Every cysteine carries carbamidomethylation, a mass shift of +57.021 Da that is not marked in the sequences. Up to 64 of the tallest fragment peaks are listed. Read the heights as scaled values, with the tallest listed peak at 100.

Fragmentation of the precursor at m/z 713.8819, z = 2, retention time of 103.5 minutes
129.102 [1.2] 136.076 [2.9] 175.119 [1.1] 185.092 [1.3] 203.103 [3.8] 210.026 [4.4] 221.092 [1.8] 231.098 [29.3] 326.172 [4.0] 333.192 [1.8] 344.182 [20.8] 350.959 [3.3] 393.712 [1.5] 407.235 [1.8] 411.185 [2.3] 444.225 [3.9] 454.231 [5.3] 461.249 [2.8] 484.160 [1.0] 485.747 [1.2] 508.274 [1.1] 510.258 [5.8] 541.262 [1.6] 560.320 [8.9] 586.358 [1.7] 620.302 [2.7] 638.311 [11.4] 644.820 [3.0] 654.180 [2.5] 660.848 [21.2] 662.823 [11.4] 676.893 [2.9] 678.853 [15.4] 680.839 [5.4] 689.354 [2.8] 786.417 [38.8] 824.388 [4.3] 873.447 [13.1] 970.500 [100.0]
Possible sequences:
* TELLPSPEVQWK (high)
Modified residues: none; Calculated monoisotopic mass: 1425.7504 Da; Precursor mass error: -0.8 ppm; Matched intensity: 74%; Bond coverage: 9 of 11; Order taken from the database: T1-E2, W11-K12
What each peak is: 333.192: y2, 461.249: y3, 560.320: y4, 689.354: y5, 786.417: y6, 393.712: y6++, 873.447: y7, 970.500: y8, 485.747: y8++, 231.098: b2, 344.182: b3, 129.102: y1-H2O, 444.225: y3-NH3, 326.172: b3-H2O, 203.103: a2, 185.092: int. PS, 411.185: int. PSPE, 454.231: int. PEVQ, 510.258: int. PSPEV, 638.311: int. PSPEVQ

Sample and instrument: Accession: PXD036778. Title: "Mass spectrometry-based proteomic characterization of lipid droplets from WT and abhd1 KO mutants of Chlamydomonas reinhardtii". Species: Chlamydomonas reinhardtii. The sample: material: isolated lipid droplets; treatment: nitrogen starvation; genotype: abhd1-2 knockout. Proteins were digested with trypsin. Measured on Q Exactive HF.